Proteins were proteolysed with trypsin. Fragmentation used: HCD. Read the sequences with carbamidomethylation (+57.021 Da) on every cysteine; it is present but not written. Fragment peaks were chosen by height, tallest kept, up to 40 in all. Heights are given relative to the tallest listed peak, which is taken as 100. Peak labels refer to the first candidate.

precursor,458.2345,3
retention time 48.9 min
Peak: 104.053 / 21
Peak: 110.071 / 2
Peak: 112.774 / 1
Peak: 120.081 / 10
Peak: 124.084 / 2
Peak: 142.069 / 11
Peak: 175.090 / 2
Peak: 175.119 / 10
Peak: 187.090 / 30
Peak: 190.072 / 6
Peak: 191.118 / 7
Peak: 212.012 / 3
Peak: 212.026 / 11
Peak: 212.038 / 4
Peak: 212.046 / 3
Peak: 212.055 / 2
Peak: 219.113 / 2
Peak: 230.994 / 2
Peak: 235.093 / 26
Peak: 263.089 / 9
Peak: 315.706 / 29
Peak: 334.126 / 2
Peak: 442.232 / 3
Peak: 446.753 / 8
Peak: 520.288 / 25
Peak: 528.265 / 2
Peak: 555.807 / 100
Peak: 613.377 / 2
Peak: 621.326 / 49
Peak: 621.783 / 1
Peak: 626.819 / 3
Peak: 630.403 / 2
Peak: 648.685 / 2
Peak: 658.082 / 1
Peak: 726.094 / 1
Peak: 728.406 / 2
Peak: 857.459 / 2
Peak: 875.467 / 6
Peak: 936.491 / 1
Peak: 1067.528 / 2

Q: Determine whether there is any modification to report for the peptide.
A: No, there is none to report.

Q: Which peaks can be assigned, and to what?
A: y1 +R = 175.119 | y5 = 630.403 | y5 2+ = 315.706 | y7 2+ +FD = 446.753 | y8 2+ +F = 520.288 | y9 2+ +A = 555.807 | y10 2+ +M = 621.326 | b2 +MM = 263.089 | b3 +A = 334.126 | y5-NH3 = 613.377 | y6-NH3 = 728.406 | y7-NH3 = 875.467 | a2 = 235.093 | int(AF-CO) = 191.118 | int(AF) = 219.113 | imm M = 104.053 | imm F = 120.081

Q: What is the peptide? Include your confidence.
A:
- MMAFFDSLVRR (confident, 99%)